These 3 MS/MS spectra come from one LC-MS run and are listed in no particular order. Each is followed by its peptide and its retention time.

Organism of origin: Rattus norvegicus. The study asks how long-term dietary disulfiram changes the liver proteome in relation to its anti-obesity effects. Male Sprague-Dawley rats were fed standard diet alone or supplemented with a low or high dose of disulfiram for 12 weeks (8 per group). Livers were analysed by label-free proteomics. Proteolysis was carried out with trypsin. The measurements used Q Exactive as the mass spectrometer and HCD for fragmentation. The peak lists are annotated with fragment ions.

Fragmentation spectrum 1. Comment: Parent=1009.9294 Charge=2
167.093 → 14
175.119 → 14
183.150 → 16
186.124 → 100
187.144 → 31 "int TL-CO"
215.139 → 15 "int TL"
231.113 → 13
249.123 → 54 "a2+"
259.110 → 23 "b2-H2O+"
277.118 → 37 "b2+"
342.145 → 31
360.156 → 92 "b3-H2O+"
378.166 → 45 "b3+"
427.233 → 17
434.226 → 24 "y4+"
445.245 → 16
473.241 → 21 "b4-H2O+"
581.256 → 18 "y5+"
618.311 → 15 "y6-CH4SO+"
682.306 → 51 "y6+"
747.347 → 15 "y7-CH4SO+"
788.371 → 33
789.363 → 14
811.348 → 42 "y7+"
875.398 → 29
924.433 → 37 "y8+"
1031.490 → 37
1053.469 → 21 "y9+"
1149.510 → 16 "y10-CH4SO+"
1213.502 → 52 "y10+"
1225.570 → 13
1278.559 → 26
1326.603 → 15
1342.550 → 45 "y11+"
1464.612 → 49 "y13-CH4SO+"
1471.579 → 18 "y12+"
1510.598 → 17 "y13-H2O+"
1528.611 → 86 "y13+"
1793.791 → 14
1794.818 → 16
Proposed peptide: EFTLGEEC[+57.0215]ELETM[+15.9949]TGEK
Est. probability: 0.99
RT: 92.3 min

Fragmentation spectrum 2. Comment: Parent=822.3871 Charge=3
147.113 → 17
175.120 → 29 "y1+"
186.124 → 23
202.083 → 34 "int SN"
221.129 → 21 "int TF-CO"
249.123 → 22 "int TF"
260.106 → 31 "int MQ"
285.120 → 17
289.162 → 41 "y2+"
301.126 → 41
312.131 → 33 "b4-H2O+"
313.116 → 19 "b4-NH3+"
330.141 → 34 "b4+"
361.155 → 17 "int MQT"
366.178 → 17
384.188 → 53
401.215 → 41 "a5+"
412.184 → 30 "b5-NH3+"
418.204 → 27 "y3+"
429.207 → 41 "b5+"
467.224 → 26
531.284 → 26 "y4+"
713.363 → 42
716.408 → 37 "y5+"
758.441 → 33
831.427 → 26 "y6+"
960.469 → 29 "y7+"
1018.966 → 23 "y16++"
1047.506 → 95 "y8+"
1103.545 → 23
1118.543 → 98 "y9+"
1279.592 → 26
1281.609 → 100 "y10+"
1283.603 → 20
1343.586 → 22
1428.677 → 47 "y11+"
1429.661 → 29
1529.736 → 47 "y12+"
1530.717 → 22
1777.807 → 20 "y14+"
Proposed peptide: AGSNVMQTFTFYASEDK[+57.0215]LENR
Est. probability: 0.90
RT: 114.4 min

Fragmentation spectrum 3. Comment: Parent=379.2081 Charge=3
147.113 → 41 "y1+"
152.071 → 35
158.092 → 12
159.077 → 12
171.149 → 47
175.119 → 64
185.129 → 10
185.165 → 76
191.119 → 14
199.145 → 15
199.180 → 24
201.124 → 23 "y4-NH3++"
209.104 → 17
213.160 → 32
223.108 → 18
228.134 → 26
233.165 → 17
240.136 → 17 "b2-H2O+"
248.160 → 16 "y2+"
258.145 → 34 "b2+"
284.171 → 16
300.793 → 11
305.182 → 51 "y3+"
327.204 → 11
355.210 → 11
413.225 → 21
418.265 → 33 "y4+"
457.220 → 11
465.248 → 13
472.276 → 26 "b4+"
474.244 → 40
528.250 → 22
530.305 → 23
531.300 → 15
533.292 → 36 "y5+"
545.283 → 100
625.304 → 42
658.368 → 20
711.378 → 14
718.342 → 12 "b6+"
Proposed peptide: KETLMDLGTK
Est. probability: 0.99
RT: 59.8 min